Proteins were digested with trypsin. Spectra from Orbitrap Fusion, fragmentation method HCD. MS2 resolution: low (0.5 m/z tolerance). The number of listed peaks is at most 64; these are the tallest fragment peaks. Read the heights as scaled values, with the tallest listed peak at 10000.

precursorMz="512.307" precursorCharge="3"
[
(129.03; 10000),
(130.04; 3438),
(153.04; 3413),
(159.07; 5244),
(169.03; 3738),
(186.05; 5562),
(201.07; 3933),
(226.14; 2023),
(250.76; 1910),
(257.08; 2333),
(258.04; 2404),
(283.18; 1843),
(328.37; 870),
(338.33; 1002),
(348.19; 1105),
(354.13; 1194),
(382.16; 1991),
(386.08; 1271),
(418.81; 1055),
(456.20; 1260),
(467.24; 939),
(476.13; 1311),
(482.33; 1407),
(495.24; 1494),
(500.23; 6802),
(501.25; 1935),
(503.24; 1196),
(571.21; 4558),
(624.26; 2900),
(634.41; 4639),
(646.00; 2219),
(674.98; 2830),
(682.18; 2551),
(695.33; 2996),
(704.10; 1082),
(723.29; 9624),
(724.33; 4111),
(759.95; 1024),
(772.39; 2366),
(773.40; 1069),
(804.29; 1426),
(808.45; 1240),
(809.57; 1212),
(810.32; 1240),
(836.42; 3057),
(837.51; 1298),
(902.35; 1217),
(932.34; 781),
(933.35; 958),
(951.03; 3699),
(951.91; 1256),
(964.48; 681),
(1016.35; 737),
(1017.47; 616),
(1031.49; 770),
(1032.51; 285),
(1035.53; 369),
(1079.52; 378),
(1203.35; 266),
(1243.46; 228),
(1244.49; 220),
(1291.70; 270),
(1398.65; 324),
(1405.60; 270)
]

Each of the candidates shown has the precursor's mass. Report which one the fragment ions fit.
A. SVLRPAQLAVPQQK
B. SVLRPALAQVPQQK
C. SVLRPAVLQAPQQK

SVLRPAVLQAPQQK, listed as C.

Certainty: 99%
Assignments: 500.23: y4; 250.76: y4++; 571.21: y5; 1079.52: y10; 674.98: y12++; 624.26: b6; 723.29: b7; 836.42: b8; 418.81: b8++; 964.48: b9; 1035.53: b10; 129.03: y1-H2O; 257.08: y2-H2O; 258.04: y2-NH3; 386.08: y3-NH3; 682.18: y6-NH3; 169.03: b2-H2O; 159.07: a2; 456.20: b4 or y8++; 695.33: b13++ or a7; 501.25: y4 M+1; 837.51: b8 M+1